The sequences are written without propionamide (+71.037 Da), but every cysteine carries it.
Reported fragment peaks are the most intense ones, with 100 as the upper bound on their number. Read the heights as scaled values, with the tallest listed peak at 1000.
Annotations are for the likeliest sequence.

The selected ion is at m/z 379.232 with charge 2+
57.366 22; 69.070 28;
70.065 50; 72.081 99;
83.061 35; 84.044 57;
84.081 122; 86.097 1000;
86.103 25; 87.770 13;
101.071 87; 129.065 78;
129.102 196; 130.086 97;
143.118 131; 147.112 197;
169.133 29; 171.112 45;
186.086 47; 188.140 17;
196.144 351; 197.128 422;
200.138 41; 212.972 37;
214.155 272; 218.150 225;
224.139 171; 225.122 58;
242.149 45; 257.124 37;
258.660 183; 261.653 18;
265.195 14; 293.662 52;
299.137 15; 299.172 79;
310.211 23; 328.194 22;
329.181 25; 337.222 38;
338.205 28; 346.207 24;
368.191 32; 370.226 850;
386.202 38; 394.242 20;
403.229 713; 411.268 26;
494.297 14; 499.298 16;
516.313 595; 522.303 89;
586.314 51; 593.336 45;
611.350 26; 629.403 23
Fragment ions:
147.112 y1
218.150 y2
346.207 y3
403.229 y4
516.313 y5
258.660 y5(2+)
629.403 y6
242.149 b2
611.350 b6
129.102 y1-18
130.086 y1-17
200.138 y2-18
329.181 y3-17
386.202 y4-17
224.139 b2-18
225.122 b2-17
337.222 b3-18
338.205 b3-17
394.242 b4-18
522.303 b5-18
593.336 b6-18
101.071 a1
214.155 a2
370.226 precursor-18(2+)
143.118 int. IG-28
171.112 int. IG
186.086 int. GQ
257.124 int. GQA
299.172 int. IGQ
84.044 immonium Q-17
84.081 immonium K-17
86.097 immonium L/I
Suggested sequence: QIIGQAK
Confidence: firm
Molecular formula: C33H60N10O10
Calculated monoisotopic mass: 756.4494 Da
Explained intensity: 79%
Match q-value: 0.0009
Neutral mass: 756.449 Da
Order not shown by the fragments: none

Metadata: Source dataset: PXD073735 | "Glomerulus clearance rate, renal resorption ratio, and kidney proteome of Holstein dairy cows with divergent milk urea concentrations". Material from Bos taurus was analysed. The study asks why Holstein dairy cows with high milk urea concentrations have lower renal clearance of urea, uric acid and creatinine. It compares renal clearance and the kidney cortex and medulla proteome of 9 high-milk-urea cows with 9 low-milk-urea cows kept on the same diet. Proteolytic enzyme: trypsin. The instrument used was Q Exactive HF.